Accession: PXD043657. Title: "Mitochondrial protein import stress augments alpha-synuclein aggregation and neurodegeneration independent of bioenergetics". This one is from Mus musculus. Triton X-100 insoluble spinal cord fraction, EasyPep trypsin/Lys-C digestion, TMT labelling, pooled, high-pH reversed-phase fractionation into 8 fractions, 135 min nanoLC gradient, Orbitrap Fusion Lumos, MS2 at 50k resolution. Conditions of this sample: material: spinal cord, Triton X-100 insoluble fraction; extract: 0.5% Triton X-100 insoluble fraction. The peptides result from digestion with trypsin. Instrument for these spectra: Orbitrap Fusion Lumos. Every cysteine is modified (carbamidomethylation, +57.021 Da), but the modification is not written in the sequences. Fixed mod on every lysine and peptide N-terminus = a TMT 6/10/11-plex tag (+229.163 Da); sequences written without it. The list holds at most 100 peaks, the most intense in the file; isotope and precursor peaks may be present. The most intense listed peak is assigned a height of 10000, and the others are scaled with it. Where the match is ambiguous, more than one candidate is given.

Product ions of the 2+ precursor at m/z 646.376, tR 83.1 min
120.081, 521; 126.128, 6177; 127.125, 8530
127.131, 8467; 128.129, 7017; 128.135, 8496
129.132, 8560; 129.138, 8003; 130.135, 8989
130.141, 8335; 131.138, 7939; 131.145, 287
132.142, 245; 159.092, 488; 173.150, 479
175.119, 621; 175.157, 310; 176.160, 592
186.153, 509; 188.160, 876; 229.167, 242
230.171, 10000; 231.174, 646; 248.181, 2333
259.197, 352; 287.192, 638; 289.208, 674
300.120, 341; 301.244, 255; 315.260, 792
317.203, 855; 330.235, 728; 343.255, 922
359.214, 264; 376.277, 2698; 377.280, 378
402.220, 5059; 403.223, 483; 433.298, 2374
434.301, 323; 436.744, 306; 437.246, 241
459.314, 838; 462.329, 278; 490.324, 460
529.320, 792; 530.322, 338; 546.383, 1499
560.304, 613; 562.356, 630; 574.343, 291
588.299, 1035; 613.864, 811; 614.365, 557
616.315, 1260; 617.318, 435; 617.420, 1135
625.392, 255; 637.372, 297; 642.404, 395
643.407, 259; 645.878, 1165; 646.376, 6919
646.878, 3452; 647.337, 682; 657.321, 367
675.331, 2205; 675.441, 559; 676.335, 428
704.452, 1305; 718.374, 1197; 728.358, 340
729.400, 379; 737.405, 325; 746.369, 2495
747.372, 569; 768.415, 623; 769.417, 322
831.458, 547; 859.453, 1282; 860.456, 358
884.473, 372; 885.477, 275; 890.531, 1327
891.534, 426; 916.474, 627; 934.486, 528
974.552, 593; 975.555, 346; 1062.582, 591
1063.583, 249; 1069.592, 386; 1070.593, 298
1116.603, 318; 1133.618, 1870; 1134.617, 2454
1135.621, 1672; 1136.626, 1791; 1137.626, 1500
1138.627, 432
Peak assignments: 126.128 reporter ion, 127.125 reporter ion, 127.131 reporter ion, 128.129 reporter ion, 128.135 reporter ion, 129.132 reporter ion, 129.138 reporter ion, 130.135 reporter ion, 130.141 reporter ion, 131.138 reporter ion, 131.145 reporter ion, 132.142 reporter ion+i, 159.092 immonium W, 230.171 intact tag, 231.174 intact tag+i, 259.197 a1, 287.192 b1, 376.277 y1, 377.280 y1+i, 402.220 b2, 403.223 b2+i, 433.298 y2, 434.301 y2+i, 546.383 y3, 560.304 a3, 588.299 b3, 617.420 y4, 637.372 precursor-H2O^2, 646.376 precursor^2, 646.878 precursor^2+i, 647.337 a4, 657.321 b4-H2O, 675.331 b4, 676.335 b4+i, 704.452 y5, 718.374 a5, 728.358 b5-H2O, 746.369 b5, 747.372 b5+i, 831.458 a6, 859.453 b6, 860.456 b6+i, 890.531 y6, 891.534 y6+i, 916.474 b7
Peptide matches:
#1 GDWSALGK: confident
Molecular formula: C53[13C]8H96N12[15N]2O16
Calculated mass: 1290.7338 Da
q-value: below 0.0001
Source protein: Gap junction alpha-1 protein (Gja1, P23242)
Position in protein: 2-9
Organism: Mus musculus
Precursor neutral mass: 1290.737 Da
Residues the ladder does not order: none